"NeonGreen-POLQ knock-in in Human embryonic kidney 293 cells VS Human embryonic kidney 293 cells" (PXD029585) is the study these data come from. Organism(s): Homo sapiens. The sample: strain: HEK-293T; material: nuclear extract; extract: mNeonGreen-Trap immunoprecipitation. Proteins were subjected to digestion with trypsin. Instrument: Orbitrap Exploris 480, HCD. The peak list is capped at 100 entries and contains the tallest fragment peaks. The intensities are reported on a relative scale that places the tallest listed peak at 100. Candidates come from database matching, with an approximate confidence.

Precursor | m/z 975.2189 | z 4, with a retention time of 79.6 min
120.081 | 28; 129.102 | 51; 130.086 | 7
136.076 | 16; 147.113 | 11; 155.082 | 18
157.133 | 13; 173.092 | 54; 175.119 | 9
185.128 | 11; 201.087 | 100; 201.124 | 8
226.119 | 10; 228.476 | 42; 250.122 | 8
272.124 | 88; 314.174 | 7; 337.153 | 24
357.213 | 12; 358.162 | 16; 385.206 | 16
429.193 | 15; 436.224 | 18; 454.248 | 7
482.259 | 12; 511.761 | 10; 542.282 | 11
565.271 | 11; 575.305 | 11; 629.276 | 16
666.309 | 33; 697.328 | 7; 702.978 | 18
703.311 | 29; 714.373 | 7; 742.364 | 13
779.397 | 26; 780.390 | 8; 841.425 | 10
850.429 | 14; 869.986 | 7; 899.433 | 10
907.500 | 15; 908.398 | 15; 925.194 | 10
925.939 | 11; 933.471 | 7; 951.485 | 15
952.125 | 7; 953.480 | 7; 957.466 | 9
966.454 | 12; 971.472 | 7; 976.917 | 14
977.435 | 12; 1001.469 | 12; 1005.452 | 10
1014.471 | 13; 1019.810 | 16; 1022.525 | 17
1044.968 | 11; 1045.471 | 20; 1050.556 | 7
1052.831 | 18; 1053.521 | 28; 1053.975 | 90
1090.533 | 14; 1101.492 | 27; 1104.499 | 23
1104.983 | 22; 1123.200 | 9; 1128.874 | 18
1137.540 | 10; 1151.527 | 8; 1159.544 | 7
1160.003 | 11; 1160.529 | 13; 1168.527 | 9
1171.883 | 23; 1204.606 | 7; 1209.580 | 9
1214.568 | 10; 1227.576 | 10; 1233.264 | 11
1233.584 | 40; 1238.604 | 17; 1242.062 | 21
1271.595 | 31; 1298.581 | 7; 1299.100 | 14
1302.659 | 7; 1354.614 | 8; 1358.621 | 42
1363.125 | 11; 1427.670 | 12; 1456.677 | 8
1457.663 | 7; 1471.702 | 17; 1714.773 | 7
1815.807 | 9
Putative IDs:
1. AEALEDLVGFKELFQTPGHTEESMTDDKITEVSCK (prob. 0.99)
Mods: none
Precursor error: +3.3 ppm
Explained intensity: 65%
Bonds covered: 29 of 34
Fragment assignments:
120.081 → F immonium
129.102 → y1-H2O
130.086 → y1-NH3
147.113 → y1
155.082 → PG internal
157.133 → AL-CO internal
173.092 → a2
185.128 → AL internal
201.087 → b2
250.122 → y2
272.124 → b3
314.174 → EAL internal
337.153 → y3
357.213 → a4
358.162 → LED internal
385.206 → b4
436.224 → y4
454.248 → y8++
511.761 → y9++
565.271 → y5
629.276 → b6
666.309 → y6
702.978 → y19+++
703.311 → y19+++ iso1
742.364 → b7
779.397 → y7
841.425 → b8
907.500 → y8
908.398 → y16++
925.194 → y33++++
976.917 → y17++
1005.452 → y18++
1019.810 → y27+++
1022.525 → y9
1044.968 → y19-H2O++
1045.471 → y19-NH3++
1052.831 → y28+++
1053.975 → y19++
1090.533 → y29+++
1104.499 → y20++
1128.874 → y30+++
1137.540 → y10
1160.003 → y21-NH3++
1168.527 → y21++
1171.883 → y31+++
1209.580 → y32+++
1233.264 → y33+++
1238.604 → y11
1242.062 → y22++
1298.581 → y23++
1302.659 → b12
1354.614 → y24-NH3++
1363.125 → y24++
1456.677 → y13
1714.773 → y15
1815.807 → y16
Further peaks fit a co-eluting peptide: SSGTFLSGLSDCTNVTFSK (2+), giving y4 482.259, b9 850.429, y8 899.433, y10 1101.492, y11 1214.568, y12 1271.595, y13 1358.621, y14 1471.702